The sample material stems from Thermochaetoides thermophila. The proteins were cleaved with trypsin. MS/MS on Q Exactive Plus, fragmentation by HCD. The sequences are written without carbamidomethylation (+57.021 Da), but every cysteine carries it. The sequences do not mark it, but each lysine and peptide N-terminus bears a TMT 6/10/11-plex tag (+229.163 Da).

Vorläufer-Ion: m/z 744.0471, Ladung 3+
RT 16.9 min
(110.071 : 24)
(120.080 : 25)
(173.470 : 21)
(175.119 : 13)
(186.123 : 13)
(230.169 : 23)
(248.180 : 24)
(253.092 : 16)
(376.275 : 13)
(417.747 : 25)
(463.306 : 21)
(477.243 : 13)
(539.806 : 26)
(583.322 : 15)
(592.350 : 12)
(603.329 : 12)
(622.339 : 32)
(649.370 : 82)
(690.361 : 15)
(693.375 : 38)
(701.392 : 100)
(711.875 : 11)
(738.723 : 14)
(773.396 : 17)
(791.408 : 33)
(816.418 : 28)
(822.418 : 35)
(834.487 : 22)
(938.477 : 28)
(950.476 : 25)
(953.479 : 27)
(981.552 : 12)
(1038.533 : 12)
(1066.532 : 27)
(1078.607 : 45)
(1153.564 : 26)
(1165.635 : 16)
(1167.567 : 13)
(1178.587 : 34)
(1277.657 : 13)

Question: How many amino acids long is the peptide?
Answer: Peptide length = 18 residues.

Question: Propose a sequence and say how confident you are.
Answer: GTAYAEQLDVHDPTQTVR - very high

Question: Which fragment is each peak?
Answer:
  110.071 imm H
  175.119 y1
  230.169 cleaved tag
  477.243 y8 2+
  622.339 b4
  693.375 b5
  701.392 y6
  816.418 y7
  822.418 b6
  950.476 b7
  953.479 y8
  1167.567 y10
  1178.587 b9
  1277.657 b10

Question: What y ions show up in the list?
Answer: y1, y6, y7, y8 and y10.

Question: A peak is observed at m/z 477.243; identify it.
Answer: m/z 477.243 is identified as y8 2+, representing the last 8 residues (HDPTQTVR), charge 2+.

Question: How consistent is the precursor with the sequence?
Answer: The mass error is -1.5 ppm, as the calculated m/z is 744.0482.